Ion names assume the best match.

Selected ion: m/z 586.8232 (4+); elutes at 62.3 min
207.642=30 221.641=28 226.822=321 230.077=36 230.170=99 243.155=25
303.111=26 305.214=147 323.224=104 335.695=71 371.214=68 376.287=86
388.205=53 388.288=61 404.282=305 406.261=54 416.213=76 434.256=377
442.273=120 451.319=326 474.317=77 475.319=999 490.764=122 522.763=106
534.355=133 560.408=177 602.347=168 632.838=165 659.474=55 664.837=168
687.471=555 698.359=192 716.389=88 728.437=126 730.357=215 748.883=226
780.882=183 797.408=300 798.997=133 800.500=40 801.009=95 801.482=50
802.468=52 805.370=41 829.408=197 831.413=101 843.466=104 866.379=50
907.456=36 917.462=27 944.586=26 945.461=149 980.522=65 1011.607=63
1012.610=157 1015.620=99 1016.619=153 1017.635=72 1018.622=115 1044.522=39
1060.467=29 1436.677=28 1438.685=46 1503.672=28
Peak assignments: 451.319 y(1) +K(+304.21) | 907.456 y(5) | 1044.522 y(6) +H | 522.763 y(6)^2+ | 664.837 y(9)^2+ +GNL | 730.357 y(10)^2+ +M | 780.882 y(11)^2+ +T | 829.408 y(12)^2+ +P | 404.282 b(1) +(+304.21)-V | 475.319 b(2) +A | 687.471 b(4) +LV | 1016.619 b(7) +PTM | 534.355 y(2)-CH4SO | 728.437 y(4)-CH4SO | 388.205 y(4)-NH3^2+ | 843.466 y(5)-CH4SO | 980.522 y(6)-CH4SO | 490.764 y(6)-CH4SO^2+ | 632.838 y(9)-CH4SO^2+ | 698.359 y(10)-CH4SO^2+ | 748.883 y(11)-CH4SO^2+ | 797.408 y(12)-CH4SO^2+ | 376.287 a(1) | 560.408 a(3) | 659.474 a(4) | 303.111 internal MGN | 305.214 cleaved tag
Candidate sequences:
* (+304.21)-VALVPTMGNLHDGHM(+15.99)K(+304.21) - 99%
PTMs: a TMTpro tag on the N-terminus, oxidation on M15 and a TMTpro tag on K16; Formula: C90[13C]14H172N24[15N]4O28S2; Calculated mass: 2343.2688 Da; Mass error: -2.2 ppm; Matched intensity: 62%; Bond coverage: 9 of 15; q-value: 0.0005; Measured neutral mass: 2343.264 Da; Order taken from the database: L3-V4, G8-L10, D12-M15

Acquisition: The digest was prepared with trypsin. Spectra from Orbitrap Fusion Lumos.